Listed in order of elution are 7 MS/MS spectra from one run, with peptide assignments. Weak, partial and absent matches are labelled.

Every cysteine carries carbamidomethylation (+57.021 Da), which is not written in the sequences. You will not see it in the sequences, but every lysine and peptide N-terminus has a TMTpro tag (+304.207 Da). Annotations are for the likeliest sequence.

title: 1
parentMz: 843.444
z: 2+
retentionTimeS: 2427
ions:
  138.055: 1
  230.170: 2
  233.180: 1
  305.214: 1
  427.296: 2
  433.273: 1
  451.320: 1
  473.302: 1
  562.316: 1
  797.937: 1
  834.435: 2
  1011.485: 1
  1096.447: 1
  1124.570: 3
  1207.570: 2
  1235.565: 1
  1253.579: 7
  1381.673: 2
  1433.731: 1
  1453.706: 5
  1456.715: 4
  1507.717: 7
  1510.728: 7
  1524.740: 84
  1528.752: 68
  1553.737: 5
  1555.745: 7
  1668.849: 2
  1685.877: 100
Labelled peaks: -
Plausible peptides: none found

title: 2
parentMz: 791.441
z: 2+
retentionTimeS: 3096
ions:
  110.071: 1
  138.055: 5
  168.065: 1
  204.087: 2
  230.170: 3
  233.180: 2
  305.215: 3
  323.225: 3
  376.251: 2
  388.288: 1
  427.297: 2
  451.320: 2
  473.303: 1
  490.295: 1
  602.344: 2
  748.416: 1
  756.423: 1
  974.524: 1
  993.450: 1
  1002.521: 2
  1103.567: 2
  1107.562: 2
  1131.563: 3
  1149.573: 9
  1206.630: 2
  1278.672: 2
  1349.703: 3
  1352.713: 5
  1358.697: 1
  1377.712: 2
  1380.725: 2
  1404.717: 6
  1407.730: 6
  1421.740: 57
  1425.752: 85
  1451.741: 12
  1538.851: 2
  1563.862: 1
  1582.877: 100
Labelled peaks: whole tag 305.215; b1 376.251; y1 451.320; a6 974.524; b6 1002.521; a7 1103.567; y6 1107.562; b7 1131.563; y7 1206.630
Plausible peptides:
#1 AVQFTEEK and a sodium ion in place of a proton (+21.982 Da), position not fixed by the fragments, 40%
#2 none of these, 60%

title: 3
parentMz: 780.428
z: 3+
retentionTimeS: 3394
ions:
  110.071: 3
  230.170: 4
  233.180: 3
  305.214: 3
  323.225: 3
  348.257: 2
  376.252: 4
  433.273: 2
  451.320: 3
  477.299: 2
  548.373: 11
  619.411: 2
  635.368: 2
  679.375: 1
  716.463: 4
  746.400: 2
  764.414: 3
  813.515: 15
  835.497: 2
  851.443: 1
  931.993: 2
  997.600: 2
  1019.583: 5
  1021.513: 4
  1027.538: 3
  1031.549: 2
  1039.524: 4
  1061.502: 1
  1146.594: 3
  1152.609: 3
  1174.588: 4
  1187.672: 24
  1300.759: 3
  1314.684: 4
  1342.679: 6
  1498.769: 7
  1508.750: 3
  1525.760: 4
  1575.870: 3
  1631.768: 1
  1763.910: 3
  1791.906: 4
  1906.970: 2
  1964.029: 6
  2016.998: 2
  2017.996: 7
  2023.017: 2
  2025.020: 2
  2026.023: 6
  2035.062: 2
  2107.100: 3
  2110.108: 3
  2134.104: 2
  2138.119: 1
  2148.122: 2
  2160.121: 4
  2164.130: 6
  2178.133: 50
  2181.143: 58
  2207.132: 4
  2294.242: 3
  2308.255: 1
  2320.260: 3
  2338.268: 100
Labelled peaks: -
Plausible peptides: no confident match

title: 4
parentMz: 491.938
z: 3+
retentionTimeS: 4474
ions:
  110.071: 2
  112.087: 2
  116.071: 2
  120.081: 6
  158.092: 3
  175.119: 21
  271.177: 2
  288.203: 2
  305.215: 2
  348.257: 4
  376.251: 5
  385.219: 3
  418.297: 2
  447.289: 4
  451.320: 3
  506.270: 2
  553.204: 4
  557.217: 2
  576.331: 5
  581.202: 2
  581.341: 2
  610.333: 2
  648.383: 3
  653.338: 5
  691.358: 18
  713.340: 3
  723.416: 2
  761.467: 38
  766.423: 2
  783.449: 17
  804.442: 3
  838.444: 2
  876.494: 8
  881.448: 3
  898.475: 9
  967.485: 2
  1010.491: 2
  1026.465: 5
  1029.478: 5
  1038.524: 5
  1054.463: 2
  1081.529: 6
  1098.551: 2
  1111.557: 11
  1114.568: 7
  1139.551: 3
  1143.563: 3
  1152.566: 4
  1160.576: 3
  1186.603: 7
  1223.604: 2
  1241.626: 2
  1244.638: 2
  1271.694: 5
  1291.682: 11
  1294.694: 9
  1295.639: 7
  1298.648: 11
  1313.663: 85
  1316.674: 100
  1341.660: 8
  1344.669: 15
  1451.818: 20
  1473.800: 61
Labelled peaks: immonium R-17 112.087; immonium F 120.081; y1-17 158.092; y1 175.119; y2-17 271.177; y2 288.203; whole tag 305.215; a1 348.257; b1 376.251; y3-17 385.219; b2 447.289; b3 576.331; y5 648.383; b4 713.340; y6 761.467; y7-17 881.448; y7 898.475; y8-17 1010.491; y9-17 1081.529; y9 1098.551; b8 1186.603; precursor 1473.800
Plausible peptides:
#1 AAEDLFVNIR with a sodium ion in place of a proton (+21.982 Da) (unlocalised), 90%
From protein: Nck-associated protein 1 (Nckap1, P55161); Residues: 306-315

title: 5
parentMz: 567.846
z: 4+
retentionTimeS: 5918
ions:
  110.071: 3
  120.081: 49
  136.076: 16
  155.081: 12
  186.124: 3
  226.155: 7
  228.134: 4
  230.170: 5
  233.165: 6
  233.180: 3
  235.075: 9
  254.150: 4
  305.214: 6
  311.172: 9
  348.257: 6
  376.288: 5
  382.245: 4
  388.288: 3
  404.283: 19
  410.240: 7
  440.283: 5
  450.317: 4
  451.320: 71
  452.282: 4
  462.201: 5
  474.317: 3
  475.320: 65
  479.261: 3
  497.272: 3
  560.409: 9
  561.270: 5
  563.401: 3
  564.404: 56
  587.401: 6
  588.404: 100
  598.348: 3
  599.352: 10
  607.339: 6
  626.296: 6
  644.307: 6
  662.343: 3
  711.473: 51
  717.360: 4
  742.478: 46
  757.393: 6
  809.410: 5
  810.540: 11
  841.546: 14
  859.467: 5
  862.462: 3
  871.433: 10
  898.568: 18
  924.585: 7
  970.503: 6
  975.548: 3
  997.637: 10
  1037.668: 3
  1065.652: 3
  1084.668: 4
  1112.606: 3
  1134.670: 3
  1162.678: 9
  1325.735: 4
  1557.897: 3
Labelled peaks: immonium F 120.081; PG internal 155.081; LN internal 228.134; SM[Oxidation] internal 235.075; PGV internal 254.150; whole tag 305.214; PGVG internal 311.172; a1 376.288; b1 404.283; PGVGV internal 410.240; y1 451.320; SM[Oxidation]LN internal 462.201; b2 475.320; PGVGVS internal 497.272; a3 560.409; y2 564.404; b3 588.404; y3 711.473; b5 742.478; y4 810.540; b6 841.546; b7 898.568; y5 924.585; b8 997.637; y6 1037.668; b9 1084.668; b13 1557.897
Plausible peptides:
#1 VALPGVGVSM[Oxidation]LNVFLK, 99%
Elemental formula: C93[13C]14H180N20[15N]4O26S; Cleavages seen: 14 of 15; From protein: Cytochrome c oxidase subunit 6A1, mitochondrial (Cox6a1, P10818); Residues: 47-62

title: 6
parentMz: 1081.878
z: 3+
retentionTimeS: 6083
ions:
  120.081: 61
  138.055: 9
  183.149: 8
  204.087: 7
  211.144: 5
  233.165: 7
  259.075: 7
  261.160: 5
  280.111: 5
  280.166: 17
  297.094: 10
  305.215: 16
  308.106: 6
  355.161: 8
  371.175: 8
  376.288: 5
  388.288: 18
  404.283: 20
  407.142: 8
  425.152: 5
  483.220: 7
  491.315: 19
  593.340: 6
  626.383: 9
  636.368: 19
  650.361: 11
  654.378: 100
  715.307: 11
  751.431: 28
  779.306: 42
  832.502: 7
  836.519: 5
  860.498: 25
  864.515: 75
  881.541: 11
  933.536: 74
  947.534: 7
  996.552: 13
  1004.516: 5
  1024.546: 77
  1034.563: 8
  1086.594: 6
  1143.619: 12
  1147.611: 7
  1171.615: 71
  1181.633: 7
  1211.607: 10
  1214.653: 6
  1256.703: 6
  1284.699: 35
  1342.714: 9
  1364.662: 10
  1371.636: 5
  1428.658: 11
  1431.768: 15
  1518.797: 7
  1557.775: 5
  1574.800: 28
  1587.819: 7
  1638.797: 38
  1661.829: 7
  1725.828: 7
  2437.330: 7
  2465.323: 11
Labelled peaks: immonium F 120.081; PL-28 internal 183.149; PL internal 211.144; FI-28 internal 233.165; FI internal 261.160; CF-28 internal 280.111; y2 297.094; whole tag 305.215; CF internal 308.106; PEQ internal 355.161; PLC internal 371.175; a1 376.288; b1 404.283; y3-18 407.142; y3 425.152; PEQQ internal 483.220; b2 491.315; CK internal 593.340; a3 626.383; b3-18 636.368; GCK internal 650.361; b3 654.378; y6-64 715.307; b4 751.431; y6 779.306; a5 836.519; PLGCK internal 860.498; b5 864.515; a6 996.552; b6 1024.546; a7 1143.619; y7-64 1147.611; b7 1171.615; y7 1211.607; a8 1256.703; b8 1284.699; y9-64 1364.662; y8 1371.636; y9 1428.658; b9 1431.768; b10 1518.797; y11-64 1574.800; b11-18 1587.819; y11 1638.797; y12-64 1661.829; y12 1725.828; a16 2437.330; b16 2465.323
Plausible peptides:
#1 VSYPLCFIFSSPLGCKPEQQM[Oxidation]M, 75%
#2 VSYPLCFIFSSPLGCKPEQQMM[Oxidation], 20%
Too few site-determining ions to place the modification firmly.
From protein: Glia maturation factor beta (Gmfb, Q63228); Residues: 82-103

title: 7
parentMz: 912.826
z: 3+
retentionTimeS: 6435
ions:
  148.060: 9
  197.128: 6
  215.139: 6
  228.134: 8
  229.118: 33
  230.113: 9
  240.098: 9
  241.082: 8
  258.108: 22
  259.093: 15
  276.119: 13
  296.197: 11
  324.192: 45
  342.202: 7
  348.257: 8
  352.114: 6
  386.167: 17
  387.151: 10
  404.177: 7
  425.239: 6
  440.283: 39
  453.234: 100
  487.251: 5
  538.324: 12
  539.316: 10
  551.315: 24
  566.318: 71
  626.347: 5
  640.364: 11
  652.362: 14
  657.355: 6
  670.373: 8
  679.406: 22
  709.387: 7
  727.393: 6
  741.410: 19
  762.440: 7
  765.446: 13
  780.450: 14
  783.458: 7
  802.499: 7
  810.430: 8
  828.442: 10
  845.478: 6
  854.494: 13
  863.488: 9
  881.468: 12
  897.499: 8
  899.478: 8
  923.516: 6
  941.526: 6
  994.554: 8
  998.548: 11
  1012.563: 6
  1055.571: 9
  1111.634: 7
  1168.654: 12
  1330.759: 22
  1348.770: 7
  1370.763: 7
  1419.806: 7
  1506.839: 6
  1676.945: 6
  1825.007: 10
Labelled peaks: y1 148.060; y2-18 258.108; y2-17 259.093; y2 276.119; y3-18 386.167; y3-17 387.151; y3 404.177; b9-18 1330.759; b9 1348.770; b10 1419.806; b11 1506.839; b13 1676.945
Plausible peptides:
#1 Q[Ammonia-loss]IVEILTTYASAVGIGTTQVQQE, 35%
#2 none of these, 65%

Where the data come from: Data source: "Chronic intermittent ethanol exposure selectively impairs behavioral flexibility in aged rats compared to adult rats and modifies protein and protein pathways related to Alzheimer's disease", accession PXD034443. The sample derives from Rattus norvegicus. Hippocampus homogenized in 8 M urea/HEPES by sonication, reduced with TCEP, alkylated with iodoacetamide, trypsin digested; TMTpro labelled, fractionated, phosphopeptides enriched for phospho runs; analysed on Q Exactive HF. Sample conditions: material: hippocampus; time: aged (70 weeks old at start); tmt mix: ethanol gavage and water gavage rats; fraction: 1. Cleaved with trypsin. Acquired on Q Exactive HF.